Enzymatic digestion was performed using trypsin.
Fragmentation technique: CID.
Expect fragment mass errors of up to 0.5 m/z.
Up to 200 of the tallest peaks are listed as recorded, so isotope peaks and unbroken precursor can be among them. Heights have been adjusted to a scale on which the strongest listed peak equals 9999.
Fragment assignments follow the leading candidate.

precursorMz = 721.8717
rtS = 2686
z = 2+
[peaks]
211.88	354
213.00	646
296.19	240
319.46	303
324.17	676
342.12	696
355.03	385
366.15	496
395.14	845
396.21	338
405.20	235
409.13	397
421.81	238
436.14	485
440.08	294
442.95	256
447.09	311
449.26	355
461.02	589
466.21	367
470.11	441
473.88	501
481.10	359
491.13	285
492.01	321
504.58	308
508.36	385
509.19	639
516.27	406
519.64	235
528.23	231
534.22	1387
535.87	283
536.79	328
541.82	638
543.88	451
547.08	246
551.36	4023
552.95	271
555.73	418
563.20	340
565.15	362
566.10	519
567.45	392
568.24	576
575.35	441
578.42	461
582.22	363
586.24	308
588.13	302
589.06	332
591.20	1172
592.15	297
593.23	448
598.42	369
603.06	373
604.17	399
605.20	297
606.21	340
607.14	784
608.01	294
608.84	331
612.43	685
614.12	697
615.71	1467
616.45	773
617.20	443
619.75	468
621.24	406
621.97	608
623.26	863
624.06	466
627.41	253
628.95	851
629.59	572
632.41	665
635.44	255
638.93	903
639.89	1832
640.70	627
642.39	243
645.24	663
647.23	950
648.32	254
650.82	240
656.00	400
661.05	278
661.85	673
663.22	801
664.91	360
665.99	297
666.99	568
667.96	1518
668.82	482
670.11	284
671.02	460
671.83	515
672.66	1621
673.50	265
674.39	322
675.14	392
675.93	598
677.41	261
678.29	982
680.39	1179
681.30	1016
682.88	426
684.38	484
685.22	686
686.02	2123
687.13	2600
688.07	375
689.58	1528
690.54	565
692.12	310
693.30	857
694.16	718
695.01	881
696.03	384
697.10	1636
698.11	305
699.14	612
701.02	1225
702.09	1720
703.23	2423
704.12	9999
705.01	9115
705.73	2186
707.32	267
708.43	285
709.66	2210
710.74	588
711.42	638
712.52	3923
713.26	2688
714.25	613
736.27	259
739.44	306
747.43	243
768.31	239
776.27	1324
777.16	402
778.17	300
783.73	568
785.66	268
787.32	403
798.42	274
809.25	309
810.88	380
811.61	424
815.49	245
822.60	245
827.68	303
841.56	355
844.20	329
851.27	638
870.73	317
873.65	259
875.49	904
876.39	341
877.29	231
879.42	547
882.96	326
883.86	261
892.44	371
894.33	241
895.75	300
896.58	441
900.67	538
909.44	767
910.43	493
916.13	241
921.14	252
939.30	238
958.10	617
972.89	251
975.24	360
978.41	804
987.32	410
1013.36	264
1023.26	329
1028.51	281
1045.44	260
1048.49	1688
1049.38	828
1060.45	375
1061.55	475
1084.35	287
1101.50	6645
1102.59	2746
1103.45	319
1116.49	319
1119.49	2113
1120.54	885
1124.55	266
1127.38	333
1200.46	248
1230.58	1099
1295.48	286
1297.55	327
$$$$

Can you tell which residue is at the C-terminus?
Lysine, symbol K.

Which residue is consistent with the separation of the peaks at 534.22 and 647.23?
For a gap of 113.01, the match is leucine or isoleucine (L/I), with residue mass 113.08.

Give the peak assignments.
m/z 447.09: y4
m/z 534.22: y5 +S
m/z 647.23: y6 +I
m/z 776.27: y7 +E
m/z 875.49: y8 +V
m/z 1101.50: y10 +PE
m/z 551.36: y10^2+
m/z 1230.58: y11 +E
m/z 615.71: y11^2+
m/z 342.12: b3 +VLE
m/z 568.24: b5 +PE
m/z 909.44: b8 +VEI
m/z 1124.55: b10 +SQ
m/z 978.41: b9-18
m/z 712.52: parent-18^2+
m/z 648.32: y6 isotope
m/z 777.16: y7 isotope
m/z 876.39: y8 isotope
m/z 910.43: b8 isotope
m/z 1102.59: y10 isotope

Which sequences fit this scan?
1. VLEPEVEISQDGK | 0.99

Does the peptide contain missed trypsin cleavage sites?
Zero missed sites.

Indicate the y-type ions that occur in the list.
y4, y5, y6, y7, y8, y10 and y11.

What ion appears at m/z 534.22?
Assignment for m/z 534.22: y5, i.e. the last 5 residues (SQDGK), charge 1+.

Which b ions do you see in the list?
b3, b5, b8 and b10.